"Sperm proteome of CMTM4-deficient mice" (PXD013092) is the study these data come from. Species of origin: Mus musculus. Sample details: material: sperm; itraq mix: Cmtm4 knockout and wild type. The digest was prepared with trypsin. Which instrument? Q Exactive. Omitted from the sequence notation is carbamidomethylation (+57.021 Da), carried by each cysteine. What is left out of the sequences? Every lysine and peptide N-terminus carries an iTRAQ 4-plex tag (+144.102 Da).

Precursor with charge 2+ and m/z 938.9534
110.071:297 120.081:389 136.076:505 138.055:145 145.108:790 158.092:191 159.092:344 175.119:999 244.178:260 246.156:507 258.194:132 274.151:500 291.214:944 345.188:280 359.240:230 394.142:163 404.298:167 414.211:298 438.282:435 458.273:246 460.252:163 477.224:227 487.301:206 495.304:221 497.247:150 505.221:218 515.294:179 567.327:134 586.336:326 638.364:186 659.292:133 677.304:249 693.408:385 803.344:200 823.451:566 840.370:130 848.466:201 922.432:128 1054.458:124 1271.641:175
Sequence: EACTAYVDFMISVAR (prob. 99%)
Mods: only the fixed ones; Precursor mass error: -3.1 ppm; Intensity explained: 51%; Bonds covered: 9 of 14; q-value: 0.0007; Protein: Neprilysin (Mme, Q61391); Measured neutral mass: 1875.892 Da; Order not fixed by the main ion series: V7-D8, F9-V13
Peaks accounted for:
110.071 297 ?
120.081 389 imm. F
136.076 505 imm. Y
138.055 145 ?
145.108 790 whole tag
158.092 191 y1-17
159.092 344 ?
175.119 999 y1
244.178 260 ?
246.156 507 y2
258.194 132 ?
274.151 500 b1
291.214 944 ?
345.188 280 b2
359.240 230 ?
394.142 163 int(DFM)
404.298 167 ?
414.211 298 ?
438.282 435 ?
458.273 246 ?
460.252 163 ?
477.224 227 a3
487.301 206 ?
495.304 221 ?
497.247 150 ?
505.221 218 b3
515.294 179 ?
567.327 134 ?
586.336 326 ?
638.364 186 ?
659.292 133 b5-18
677.304 249 b5
693.408 385 ?
803.344 200 ?
823.451 566 y7
840.370 130 b6
848.466 201 ?
922.432 128 ?
1054.458 124 b8
1271.641 175 y11